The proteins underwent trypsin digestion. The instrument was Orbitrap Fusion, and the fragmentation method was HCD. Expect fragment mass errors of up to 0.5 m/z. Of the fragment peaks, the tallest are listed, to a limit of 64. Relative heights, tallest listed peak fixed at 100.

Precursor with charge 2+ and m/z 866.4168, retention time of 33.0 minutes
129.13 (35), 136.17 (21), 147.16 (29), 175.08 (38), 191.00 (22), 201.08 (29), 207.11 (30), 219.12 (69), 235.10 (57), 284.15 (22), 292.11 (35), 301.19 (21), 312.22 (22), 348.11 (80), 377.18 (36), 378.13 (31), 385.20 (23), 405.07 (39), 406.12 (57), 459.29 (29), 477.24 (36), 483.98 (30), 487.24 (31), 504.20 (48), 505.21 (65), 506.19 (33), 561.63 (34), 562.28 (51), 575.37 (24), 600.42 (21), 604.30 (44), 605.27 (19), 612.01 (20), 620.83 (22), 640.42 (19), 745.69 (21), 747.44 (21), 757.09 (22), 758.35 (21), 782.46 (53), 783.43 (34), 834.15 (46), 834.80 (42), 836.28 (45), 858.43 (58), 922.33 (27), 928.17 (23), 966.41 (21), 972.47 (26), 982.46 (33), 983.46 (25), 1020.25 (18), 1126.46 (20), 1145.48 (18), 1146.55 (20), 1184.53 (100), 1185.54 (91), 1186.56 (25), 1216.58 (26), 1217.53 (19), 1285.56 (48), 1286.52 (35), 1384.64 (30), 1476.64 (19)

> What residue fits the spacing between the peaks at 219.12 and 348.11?
gap=128.99; residue=glutamate (E); residue mass=129.04

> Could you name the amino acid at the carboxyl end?
Lysine, K.

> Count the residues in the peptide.
14 residues in total.

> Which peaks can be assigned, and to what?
[(147.16, "y1"), (758.35, "y5"), (972.47, "y7"), (487.24, "y7++"), (1184.53, "y9"), (1285.56, "y10"), (1384.64, "y11"), (219.12, "b2"), (348.11, "b3"), (129.13, "y1-H2O"), (201.08, "b2-H2O"), (191.00, "a2"), (136.17, "immonium Y"), (1185.54, "y9 iso1"), (1286.52, "y10 iso1")]

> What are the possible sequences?
M[+15.9949]AEVTPDTIRYYEK
Reliability: 99%